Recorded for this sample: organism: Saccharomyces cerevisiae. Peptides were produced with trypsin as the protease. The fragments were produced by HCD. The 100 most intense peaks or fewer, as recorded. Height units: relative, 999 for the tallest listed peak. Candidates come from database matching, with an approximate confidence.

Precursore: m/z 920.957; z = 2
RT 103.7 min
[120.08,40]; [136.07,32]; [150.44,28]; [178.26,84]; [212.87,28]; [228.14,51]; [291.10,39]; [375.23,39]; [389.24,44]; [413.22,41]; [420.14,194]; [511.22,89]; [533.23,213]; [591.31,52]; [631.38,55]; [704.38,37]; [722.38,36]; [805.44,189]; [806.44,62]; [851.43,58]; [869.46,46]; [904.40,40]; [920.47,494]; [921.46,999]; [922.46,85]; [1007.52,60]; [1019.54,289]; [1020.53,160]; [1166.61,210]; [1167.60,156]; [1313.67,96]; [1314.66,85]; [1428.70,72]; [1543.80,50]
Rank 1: GLGANDFFVN(deam)TISELSR 0.98
Molecular formula: C81H125N21O28
Intensity explained: 36%
Bonds covered: 9 of 16
Order not fixed by the main ion series: G1-G3, A4-N5, V9-N10, S13-E14, L15-R17
Labelled peaks:
- 120.08: imm F
- 228.14: b3
- 375.23: y3
- 511.22: b6-NH3
- 591.31: y5
- 704.38: y6
- 805.44: y7
- 806.44: y7 iso1
- 1019.54: y9
- 1020.53: y9 iso1
- 1166.61: y10
- 1167.60: y10 iso1
- 1313.67: y11
- 1428.70: y12